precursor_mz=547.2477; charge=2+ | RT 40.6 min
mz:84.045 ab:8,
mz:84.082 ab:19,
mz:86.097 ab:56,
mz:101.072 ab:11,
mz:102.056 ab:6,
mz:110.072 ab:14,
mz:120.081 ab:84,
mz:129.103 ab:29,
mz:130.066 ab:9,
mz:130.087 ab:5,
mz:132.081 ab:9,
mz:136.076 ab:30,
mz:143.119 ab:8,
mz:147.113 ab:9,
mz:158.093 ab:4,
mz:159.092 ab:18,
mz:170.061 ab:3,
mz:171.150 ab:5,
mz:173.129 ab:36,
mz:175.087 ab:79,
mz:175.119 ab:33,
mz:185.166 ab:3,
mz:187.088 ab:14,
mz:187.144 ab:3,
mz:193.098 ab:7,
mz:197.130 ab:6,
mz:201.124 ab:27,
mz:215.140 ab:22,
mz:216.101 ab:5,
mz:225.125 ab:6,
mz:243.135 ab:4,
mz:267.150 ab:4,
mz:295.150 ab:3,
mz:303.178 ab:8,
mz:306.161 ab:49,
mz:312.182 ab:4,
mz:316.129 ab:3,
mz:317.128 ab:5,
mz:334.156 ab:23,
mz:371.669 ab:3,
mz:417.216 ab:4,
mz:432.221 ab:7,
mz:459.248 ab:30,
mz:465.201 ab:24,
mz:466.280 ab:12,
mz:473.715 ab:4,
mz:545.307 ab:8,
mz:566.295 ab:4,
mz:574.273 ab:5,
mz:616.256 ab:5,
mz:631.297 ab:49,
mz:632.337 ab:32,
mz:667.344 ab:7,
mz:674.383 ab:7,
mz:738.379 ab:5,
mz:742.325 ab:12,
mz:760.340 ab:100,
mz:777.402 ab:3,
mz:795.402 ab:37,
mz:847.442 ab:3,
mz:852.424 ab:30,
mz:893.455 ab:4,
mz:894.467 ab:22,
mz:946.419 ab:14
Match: FWEGDFHR
Match confidence: 99%
Other contenders: nothing close
Molecular formula: C52H64N14O13 | Calculated monoisotopic mass: 1092.4777 Da | Precursor error: +2.8 ppm | Backbone bonds with an ion: 7 of 7 | From protein: Cysteine--tRNA ligase, cytoplasmic (CARS1, P49589) | Residues: 218-225 | Organism: Homo sapiens | Observed mass: 1092.481 Da
Fragment ions: 84.045 [imm E-18], 102.056 [imm E], 110.072 [imm H], 120.081 [imm F], 158.093 [y1-17], 159.092 [imm W], 175.119 [y1], 295.150 [y2-17], 306.161 [a2], 312.182 [y2], 316.129 [internal WE], 334.156 [b2], 371.669 [y6-18^2], 459.248 [y3], 465.201 [y7-17^2], 473.715 [y7^2], 574.273 [y4], 631.297 [y5], 742.325 [y6-18], 760.340 [y6], 946.419 [y7]

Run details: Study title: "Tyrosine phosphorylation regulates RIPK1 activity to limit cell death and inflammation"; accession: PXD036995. Sample from Homo sapiens. The sample: strain: HEK293T; material: cells; genotype: overexpression of Flag-tagged human RIPK1; treatment: anti-Flag pull-down of Flag-RIPK1; extract: anti-Flag immunoprecipitate, in-gel tryptic digest. Proteolysis: trypsin. Recorded with HCD fragmentation (instrument: Orbitrap Fusion).